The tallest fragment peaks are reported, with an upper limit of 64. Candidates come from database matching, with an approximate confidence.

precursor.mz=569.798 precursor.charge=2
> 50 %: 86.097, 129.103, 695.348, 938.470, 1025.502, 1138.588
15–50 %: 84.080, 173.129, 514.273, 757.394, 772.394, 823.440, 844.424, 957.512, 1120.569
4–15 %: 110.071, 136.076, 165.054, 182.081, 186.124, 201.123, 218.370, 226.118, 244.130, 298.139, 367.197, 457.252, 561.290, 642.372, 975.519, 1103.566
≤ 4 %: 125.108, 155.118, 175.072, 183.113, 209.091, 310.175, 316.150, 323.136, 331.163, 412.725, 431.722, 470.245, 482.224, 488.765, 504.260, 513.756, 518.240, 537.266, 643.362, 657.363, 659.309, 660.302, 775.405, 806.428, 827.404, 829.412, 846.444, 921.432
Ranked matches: {"LSDKGRDGKY": "99%"}
Modified residues: none | Chemical formula: C48H79N15O17 | Calculated monoisotopic mass: 1137.5778 Da | Explained intensity: 72% | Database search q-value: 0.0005 | Protein: Fibronectin type III domain-containing protein 3B (FNDC3B, Q53EP0) | Position in protein: 320-329 | Organism: Homo sapiens | Measured neutral mass: 1137.581 Da
Peaks accounted for:
* 1138.588 = precursor
* 1025.502 = y9
* 86.097 = imm L/I
* 695.348 = y6
* 938.470 = y8
* 823.440 = y7
* 957.512 = b9
* 173.129 = a2
* 84.080 = imm K-NH3
* 772.394 = b7
* 136.076 = imm Y
* 201.123 = b2
* 367.197 = y3
* 182.081 = y1
* 186.124 = internal-KG
* 244.130 = internal-DK
* 298.139 = b3-H2O
* 457.252 = internal-DKGR
* 316.150 = b3
* 921.432 = y8-NH3
* 331.163 = internal-SDK
* 183.113 = b2-H2O
* 310.175 = y2
* 657.363 = b6
* 829.412 = b8
* 482.224 = y4

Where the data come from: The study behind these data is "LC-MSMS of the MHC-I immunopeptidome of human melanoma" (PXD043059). Organism(s): Homo sapiens. Experimental condition: extract: MHC class I immunoprecipitated peptides. The peptides were analyzed without enzymatic digestion. For these measurements the instrument was orbitrap.